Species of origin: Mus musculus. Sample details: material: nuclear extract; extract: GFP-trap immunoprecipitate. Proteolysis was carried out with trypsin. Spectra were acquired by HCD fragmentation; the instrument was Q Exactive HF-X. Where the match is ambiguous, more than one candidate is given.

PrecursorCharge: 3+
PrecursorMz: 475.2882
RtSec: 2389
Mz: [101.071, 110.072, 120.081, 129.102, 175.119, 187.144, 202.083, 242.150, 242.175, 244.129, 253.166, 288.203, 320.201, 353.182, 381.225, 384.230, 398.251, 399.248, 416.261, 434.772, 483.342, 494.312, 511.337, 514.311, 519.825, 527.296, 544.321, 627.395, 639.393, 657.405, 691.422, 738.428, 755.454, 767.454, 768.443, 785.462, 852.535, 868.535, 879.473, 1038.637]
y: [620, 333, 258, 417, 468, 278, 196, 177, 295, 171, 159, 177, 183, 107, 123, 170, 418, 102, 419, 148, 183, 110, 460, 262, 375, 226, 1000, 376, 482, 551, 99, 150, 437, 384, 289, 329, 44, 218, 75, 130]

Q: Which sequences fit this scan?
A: LRQLQQLQQLR
How sure: very strong, 99%

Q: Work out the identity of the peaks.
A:
101.071,immonium Q
175.119,y1
242.150,QL internal
253.166,b2-NH3
288.203,y2
320.201,b5++
381.225,b3-NH3
384.230,b6++
398.251,b3
416.261,y3
483.342,a4
494.312,b4-NH3
511.337,b4
527.296,y4-NH3
544.321,y4
639.393,b5
657.405,y5
767.454,b6
768.443,y6-NH3
785.462,y6

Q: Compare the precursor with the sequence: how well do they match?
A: The calculated value is m/z 475.2879, and the resulting error is +0.6 ppm.

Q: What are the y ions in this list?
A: y1, y2, y3, y4, y5 and y6.

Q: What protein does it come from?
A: U4/U6.U5 tri-snRNP-associated protein 1 (Sart1, Q9Z315), residues 515 to 525.